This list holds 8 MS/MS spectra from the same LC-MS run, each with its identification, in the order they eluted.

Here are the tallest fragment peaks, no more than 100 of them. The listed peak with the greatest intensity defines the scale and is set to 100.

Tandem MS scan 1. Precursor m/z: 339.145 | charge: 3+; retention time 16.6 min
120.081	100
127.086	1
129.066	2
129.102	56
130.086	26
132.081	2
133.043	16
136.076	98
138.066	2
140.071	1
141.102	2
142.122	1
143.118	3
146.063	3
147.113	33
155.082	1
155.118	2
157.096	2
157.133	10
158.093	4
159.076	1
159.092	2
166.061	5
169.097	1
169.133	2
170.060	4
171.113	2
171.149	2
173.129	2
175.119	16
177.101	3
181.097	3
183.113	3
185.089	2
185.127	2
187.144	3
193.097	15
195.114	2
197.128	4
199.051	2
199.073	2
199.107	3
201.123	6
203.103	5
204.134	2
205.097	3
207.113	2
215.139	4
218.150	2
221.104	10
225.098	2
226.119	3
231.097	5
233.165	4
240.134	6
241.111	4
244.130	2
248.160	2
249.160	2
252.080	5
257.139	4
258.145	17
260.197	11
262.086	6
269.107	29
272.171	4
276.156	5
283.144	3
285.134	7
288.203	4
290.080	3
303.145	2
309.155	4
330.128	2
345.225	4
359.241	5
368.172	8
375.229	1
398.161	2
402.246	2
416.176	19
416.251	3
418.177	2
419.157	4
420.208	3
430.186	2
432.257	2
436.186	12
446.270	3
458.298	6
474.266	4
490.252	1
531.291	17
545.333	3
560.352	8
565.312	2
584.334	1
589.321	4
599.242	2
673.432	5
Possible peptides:
1) MHFYC[+57.0215]EK picked at isotope +1, 98%
Modifications: carbamidomethylation on C5 | Share of listed intensity explained: 60% | Residues whose order the peaks leave open: M1-H2
Matched peaks: 120.081 imm. F | 129.102 y1-18 | 130.086 y1-17 | 133.043 imm. C(cam) | 136.076 imm. Y | 147.113 y1 | 241.111 a2 | 257.139 int(HF-28) | 258.145 y2-18 | 262.086 int(C[+57.0215]E-28) | 269.107 b2 | 276.156 y2 | 285.134 int(HF) | 290.080 int(C[+57.0215]E) | 398.161 b3-18 | 416.176 b3 | 418.177 y3-18 | 419.157 y3-17 | 436.186 y3 | 599.242 y4

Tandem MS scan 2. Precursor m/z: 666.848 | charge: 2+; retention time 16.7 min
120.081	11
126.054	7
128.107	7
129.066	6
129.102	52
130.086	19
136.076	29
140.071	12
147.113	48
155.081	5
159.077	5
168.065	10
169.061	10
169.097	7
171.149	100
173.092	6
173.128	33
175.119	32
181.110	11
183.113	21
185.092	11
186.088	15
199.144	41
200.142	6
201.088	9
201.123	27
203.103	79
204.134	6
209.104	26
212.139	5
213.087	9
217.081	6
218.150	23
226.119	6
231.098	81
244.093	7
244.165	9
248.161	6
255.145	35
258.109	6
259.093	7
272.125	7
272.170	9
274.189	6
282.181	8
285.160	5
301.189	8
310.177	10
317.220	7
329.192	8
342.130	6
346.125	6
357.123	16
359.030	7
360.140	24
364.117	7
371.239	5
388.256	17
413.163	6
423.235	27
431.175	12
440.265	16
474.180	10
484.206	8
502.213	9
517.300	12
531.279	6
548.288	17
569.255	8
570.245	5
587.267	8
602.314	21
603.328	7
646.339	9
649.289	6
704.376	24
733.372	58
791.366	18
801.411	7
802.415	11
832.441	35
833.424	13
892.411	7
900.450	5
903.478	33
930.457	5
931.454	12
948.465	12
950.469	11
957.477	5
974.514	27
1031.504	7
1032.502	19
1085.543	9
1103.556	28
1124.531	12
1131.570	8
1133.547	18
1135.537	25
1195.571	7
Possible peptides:
1) VVGQNEGVC[+57.0215]AVAK picked at isotope +2, 99%
Modifications: carbamidomethylation on C9 | Share of listed intensity explained: 24% | Residues whose order the peaks leave open: G3-N5, G7-V8
Matched peaks: 129.102 y1-18 | 130.086 y1-17 | 147.113 y1 | 171.149 a2 | 199.144 b2 | 201.123 y2-17 | 218.150 y2 | 317.220 y3 | 388.256 y4 | 548.288 y5 | 704.376 y7 | 833.424 y8

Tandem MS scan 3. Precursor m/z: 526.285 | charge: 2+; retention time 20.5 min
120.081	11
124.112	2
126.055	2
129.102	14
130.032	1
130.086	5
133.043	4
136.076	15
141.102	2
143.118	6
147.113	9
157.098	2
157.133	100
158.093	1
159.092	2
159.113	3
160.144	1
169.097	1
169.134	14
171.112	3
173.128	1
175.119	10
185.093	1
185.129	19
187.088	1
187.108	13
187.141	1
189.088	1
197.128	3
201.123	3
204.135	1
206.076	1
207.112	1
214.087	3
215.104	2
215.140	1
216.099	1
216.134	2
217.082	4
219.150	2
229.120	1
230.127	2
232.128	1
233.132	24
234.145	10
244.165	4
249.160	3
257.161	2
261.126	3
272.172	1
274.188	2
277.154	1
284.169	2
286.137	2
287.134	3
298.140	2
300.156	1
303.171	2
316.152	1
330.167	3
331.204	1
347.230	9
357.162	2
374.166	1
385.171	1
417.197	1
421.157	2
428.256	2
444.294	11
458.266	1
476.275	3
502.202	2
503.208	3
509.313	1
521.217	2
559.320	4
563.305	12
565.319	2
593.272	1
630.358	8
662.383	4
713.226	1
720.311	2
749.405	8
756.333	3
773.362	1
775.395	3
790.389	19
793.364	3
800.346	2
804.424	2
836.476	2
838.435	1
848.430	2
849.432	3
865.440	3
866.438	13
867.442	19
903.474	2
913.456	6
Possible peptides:
1) AIDSVSELSK picked at isotope +3, 99%
Modifications: none | Share of listed intensity explained: 40% | Residues whose order the peaks leave open: A1-I2, S4-V5
Matched peaks: 129.102 y1-18 | 130.086 y1-17 | 147.113 y1 | 157.133 a2 | 185.129 b2 | 216.134 y2-18 | 234.145 y2 | 298.140 int(IDS-18) | 300.156 b3 | 316.152 int(IDS) | 330.167 int(SEL) | 347.230 y3 | 417.197 int(SELS) | 458.266 y4-18 | 476.275 y4 | 563.305 y5 | 749.405 y7

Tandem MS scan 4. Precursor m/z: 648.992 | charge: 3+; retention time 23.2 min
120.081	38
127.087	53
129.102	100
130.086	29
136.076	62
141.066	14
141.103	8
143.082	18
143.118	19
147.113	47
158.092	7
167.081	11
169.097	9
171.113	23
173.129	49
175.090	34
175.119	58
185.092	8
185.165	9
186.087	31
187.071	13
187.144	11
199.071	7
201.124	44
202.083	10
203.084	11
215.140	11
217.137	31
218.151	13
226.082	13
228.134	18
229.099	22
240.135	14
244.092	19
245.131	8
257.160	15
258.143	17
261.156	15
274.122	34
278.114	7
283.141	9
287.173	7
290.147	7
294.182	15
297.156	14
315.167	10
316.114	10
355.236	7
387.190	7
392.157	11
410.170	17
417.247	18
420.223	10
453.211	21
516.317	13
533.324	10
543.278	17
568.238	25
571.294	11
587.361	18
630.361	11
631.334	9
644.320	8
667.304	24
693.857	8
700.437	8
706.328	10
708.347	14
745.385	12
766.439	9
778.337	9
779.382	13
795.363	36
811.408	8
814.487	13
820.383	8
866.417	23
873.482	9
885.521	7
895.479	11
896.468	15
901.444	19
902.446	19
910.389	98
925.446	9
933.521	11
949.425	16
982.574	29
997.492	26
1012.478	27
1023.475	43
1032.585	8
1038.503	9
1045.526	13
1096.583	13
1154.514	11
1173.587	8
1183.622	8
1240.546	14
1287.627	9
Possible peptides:
1) TFTM[+15.9949]YVGGSPANIAVGVNK picked at isotope +3, 90%
Modifications: oxidation on M4 | Share of listed intensity explained: 22% | Residues whose order the peaks leave open: T1-S9, G16-V17
Matched peaks: 120.081 imm. F | 129.102 y1-18 | 130.086 y1-17 | 136.076 imm. Y | 147.113 y1 | 261.156 y2 | 294.182 y6^2 | 417.247 y4 | 516.317 y5 | 587.361 y6 | 700.437 y7 | 814.487 y8 | 885.521 y9 | 982.574 y10

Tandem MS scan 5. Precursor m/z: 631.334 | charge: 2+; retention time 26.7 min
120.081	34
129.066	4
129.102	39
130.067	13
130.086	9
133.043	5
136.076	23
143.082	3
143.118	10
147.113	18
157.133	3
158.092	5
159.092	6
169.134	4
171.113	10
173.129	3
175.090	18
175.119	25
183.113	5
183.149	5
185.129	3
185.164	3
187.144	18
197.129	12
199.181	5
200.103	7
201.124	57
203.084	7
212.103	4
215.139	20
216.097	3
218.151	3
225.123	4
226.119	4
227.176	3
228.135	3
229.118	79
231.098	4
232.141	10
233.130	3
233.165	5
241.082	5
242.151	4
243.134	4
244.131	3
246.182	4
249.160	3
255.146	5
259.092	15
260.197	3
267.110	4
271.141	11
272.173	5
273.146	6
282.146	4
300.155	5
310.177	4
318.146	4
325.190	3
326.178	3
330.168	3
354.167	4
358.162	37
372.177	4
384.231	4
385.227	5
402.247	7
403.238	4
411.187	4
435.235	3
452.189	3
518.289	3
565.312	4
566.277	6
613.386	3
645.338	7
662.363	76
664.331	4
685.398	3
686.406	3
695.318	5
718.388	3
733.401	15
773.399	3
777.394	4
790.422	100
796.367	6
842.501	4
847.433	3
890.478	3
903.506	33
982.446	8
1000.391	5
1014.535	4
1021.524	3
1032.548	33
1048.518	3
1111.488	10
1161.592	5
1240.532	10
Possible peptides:
1) VEEIGAPYGIGR picked at isotope +1, 99%
Modifications: none | Share of listed intensity explained: 61% | Residues whose order the peaks leave open: G9-I10
Matched peaks: 129.066 int(GA) | 136.076 imm. Y | 143.118 int(IG-28) | 158.092 y1-17 | 171.113 int(IG) | 175.119 y1 | 201.124 a2 | 215.139 int(EI-28) | 225.123 int(EI-18) | 226.119 int(GAP) | 228.135 int(GIG) | 229.118 b2 | 231.098 int(EE-28) | 232.141 y2 | 241.082 int(EE-18) | 242.151 int(IGA) | 243.134 int(EI) | 259.092 int(EE) | 282.146 int(EIG-18) | 300.155 int(EIG) | 318.146 int(PYG) | 330.168 a3 | 354.167 int(EEI-18) | 358.162 b3 | 372.177 int(EEI) | 402.247 y4 | 565.312 y5 | 645.338 y6-17 | 662.363 y6 | 733.401 y7 | 773.399 y8-17 | 790.422 y8 | 903.506 y9 | 1014.535 y10-18 | 1032.548 y10 | 1161.592 y11

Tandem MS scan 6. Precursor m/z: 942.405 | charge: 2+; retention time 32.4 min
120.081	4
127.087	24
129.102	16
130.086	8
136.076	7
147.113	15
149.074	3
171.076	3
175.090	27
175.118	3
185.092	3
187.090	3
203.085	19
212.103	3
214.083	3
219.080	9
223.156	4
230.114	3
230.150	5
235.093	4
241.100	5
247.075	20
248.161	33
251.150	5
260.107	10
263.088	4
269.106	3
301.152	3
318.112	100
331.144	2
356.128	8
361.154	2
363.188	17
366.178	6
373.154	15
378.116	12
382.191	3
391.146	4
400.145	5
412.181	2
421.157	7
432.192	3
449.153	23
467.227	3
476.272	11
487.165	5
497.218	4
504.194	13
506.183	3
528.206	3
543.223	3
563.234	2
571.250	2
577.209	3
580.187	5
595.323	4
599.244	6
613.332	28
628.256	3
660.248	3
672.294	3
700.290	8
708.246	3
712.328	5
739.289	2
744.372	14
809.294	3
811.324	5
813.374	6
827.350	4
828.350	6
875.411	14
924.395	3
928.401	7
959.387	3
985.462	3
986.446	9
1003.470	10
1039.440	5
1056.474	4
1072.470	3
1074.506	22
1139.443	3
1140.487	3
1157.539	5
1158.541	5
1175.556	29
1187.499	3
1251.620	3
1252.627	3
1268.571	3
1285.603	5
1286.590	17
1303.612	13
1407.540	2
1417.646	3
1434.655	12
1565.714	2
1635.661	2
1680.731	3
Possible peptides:
1) AMDMMQTAQMMHIDTK picked at isotope +1, 99%
Modifications: none | Share of listed intensity explained: 74% | Residues whose order the peaks leave open: A1-M2
Matched peaks: 129.102 y1-18 | 130.086 y1-17 | 147.113 y1 | 175.090 a2 | 203.085 b2 | 212.103 int(QT-18) | 219.080 int(MD-28) | 223.156 int(HI-28) | 230.114 int(QT) | 230.150 y2-18 | 235.093 int(MM-28) | 247.075 int(MD) | 248.161 y2 | 251.150 int(HI) | 260.107 int(MQ) | 263.088 int(MM) | 269.106 int(MH) | 301.152 int(QTA) | 318.112 b3 | 331.144 int(AQM) | 361.154 int(MQT) | 363.188 y3 | 366.178 int(HID) | 378.116 int(MDM) | 382.191 int(MHI) | 391.146 int(MMQ) | 400.145 int(MMH) | 421.157 a4 | 432.192 int(MQTA) | 449.153 b4 | 467.227 int(HIDT) | 476.272 y4 | 497.218 int(MHID) | 528.206 int(QMMH) | 580.187 b5 | 595.323 y5-18 | 613.332 y5 | 708.246 b6 | 744.372 y6 | 809.294 b7 | 875.411 y7 | 985.462 y8-18 | 986.446 y8-17 | 1003.470 y8 | 1074.506 y9 | 1139.443 b10 | 1157.539 y10-18 | 1158.541 y10-17 | 1175.556 y10 | 1285.603 y11-18 | 1286.590 y11-17 | 1303.612 y11 | 1407.540 b12 | 1434.655 y12 | 1635.661 b14 | 1680.731 y14

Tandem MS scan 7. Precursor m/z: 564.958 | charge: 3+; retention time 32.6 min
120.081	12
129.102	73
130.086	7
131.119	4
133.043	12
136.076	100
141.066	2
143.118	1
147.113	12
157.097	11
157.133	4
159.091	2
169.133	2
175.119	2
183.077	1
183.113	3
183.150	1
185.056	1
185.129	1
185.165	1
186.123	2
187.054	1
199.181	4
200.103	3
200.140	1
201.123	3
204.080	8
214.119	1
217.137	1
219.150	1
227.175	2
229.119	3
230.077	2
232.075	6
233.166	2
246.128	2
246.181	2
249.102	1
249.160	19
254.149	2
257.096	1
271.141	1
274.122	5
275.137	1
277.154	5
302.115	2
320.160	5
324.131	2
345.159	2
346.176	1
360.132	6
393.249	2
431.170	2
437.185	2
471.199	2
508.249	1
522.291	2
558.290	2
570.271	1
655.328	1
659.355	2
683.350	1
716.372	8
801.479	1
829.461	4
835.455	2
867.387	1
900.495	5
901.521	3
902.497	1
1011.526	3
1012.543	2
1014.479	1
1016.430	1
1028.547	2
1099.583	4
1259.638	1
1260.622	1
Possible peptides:
1) GVYLC[+57.0215]AQALGHEFVK picked at isotope +1, 99%
Modifications: carbamidomethylation on C5 | Share of listed intensity explained: 82% | Residues whose order the peaks leave open: G1-V2, L4-C5
Matched peaks: 120.081 imm. F | 129.102 a2 | 130.086 y1-17 | 133.043 imm. C(cam) | 136.076 imm. Y | 147.113 y1 | 157.097 b2 | 157.133 int(AL-28) | 185.129 int(AL) | 200.103 int(AQ) | 204.080 int(C[+57.0215]A-28) | 232.075 int(C[+57.0215]A) | 246.128 int(LC[+57.0215]-28) | 246.181 y2 | 249.160 int(YL-28) | 271.141 int(AQA) | 274.122 int(LC[+57.0215]) | 277.154 int(YL) | 320.160 b3 | 324.131 int(GHE) | 345.159 int(LC[+57.0215]A) | 360.132 int(C[+57.0215]AQ) | 393.249 y3 | 431.170 int(C[+57.0215]AQA) | 437.185 int(YLC[+57.0215]) | 471.199 int(GHEF) | 522.291 y4 | 659.355 y5 | 716.372 y6 | 829.461 y7 | 900.495 y8 | 1011.526 y9-17 | 1028.547 y9 | 1099.583 y10

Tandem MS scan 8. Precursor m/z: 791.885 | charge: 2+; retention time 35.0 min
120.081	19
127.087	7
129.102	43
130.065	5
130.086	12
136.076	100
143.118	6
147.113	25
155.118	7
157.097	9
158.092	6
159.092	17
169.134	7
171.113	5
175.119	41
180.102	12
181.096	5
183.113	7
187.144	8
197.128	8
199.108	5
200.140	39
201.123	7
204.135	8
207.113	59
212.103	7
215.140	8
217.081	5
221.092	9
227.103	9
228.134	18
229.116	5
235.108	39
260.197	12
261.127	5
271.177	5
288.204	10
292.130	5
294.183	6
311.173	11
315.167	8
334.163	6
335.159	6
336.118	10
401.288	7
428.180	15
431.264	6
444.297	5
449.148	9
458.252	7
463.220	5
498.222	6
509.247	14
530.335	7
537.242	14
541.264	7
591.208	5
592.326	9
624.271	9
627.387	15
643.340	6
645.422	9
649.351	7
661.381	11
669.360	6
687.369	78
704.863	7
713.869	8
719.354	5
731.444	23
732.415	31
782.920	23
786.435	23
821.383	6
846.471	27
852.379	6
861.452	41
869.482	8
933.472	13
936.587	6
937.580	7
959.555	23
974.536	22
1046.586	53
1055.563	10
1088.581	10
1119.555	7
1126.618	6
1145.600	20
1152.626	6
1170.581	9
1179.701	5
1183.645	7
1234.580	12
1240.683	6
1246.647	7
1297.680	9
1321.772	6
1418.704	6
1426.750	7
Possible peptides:
1) YGDTGNLEAMELIR picked at isotope +1, 99%
Modifications: none | Share of listed intensity explained: 24% | Residues whose order the peaks leave open: A9-M10
Matched peaks: 136.076 imm. Y | 158.092 y1-17 | 175.119 y1 | 221.092 b2 | 271.177 y2-17 | 288.204 y2 | 336.118 b3 | 401.288 y3 | 530.335 y4 | 591.208 b6-17 | 732.415 y6 | 861.452 y7 | 974.536 y8 | 1088.581 y9 | 1145.600 y10 | 1246.647 y11 | 1418.704 y13

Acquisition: The digestion used trypsin. Tandem mass spectra were obtained on Q Exactive HF by means of HCD fragmentation.